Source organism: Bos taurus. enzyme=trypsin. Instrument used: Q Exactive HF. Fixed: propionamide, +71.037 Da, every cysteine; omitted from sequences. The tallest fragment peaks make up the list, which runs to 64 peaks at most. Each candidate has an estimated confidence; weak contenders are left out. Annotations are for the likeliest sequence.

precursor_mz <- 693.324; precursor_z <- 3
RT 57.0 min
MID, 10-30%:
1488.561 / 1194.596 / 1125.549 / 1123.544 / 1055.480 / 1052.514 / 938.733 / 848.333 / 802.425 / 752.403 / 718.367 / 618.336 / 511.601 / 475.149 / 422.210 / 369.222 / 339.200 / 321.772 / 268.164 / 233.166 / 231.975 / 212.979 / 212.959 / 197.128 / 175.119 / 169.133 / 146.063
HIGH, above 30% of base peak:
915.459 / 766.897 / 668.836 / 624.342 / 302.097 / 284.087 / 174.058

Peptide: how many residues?
Residues: 20.

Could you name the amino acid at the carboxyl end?
Arginine (R).

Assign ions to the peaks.
175.119: y1 | 369.222: y3 | 624.342: y6 | 752.403: y7 | 915.459: y8 | 1052.514: y9 | 1123.544: y10 | 1194.596: y11 | 668.836: y13^2 | 718.367: y14^2 | 766.897: y15^2 | 802.425: y16^2 | 174.058: b1 | 475.149: b4 | 146.063: a1 | 169.133: internal PV-28 | 197.128: internal PV | 268.164: internal APV | 284.087: internal EGD-18 | 302.097: internal EGD | 339.200: internal APVA

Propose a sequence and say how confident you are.
[Acetyl]-MEGDAPVAAAAHYQPASPPR
Estimated confidence: good

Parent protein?
Protein N-terminal glutamine amidohydrolase (NTAQ1, Q3T0D3), residues 1 to 20.